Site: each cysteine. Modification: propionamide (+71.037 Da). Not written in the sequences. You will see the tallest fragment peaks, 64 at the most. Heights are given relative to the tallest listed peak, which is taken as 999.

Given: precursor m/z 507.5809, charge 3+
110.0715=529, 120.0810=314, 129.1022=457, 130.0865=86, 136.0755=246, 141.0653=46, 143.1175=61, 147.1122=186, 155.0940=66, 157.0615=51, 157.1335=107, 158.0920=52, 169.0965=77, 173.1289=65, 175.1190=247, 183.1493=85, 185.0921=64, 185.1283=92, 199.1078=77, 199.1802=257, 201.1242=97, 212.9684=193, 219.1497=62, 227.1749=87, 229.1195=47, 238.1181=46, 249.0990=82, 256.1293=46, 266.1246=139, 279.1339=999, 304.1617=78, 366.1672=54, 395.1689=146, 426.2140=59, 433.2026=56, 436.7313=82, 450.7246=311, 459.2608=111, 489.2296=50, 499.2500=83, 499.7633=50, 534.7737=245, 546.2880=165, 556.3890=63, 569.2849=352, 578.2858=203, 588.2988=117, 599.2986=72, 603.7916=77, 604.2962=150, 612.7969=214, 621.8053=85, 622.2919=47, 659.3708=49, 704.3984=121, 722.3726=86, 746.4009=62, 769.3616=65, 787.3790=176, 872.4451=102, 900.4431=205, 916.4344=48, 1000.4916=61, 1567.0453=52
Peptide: HQFRPSFPASSPY
Estimated probability: 99%
Other possibilities: -
Molecular formula: C71H97N19O19 | Theoretical neutral mass: 1519.7208 Da | Precursor error: +0.0 ppm | Organism: Bos taurus | Observed mass: 1519.721 Da | Specificity: one end was not made by the enzyme | Residues the ladder does not order: H1-Q2, F3-R4, P5-F7, P12-Y13
Matched peaks: 110.0715 is imm. H; 120.0810 is imm. F; 136.0755 is imm. Y; 169.0965 is internal PA; 185.0921 is internal PS; 238.1181 is internal PAS-18; 249.0990 is b2-17; 256.1293 is internal PAS; 266.1246 is b2; 279.1339 is y2; 366.1672 is y3; 450.7246 is b7(2+); 499.2500 is b8(2+); 534.7737 is b9(2+); 569.2849 is b4; 578.2858 is b10(2+); 612.7969 is b11-18(2+); 621.8053 is b11(2+); 872.4451 is a7; 900.4431 is b7

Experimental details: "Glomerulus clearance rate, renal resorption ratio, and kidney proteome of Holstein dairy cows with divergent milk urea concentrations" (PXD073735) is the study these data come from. The sample is from Bos taurus. Recorded for this sample: strain: German Holstein; material: kidney cortex and medulla; medium: total mixed ration, 15% crude protein. Cleavage enzyme: trypsin. MS/MS acquired on Q Exactive HF.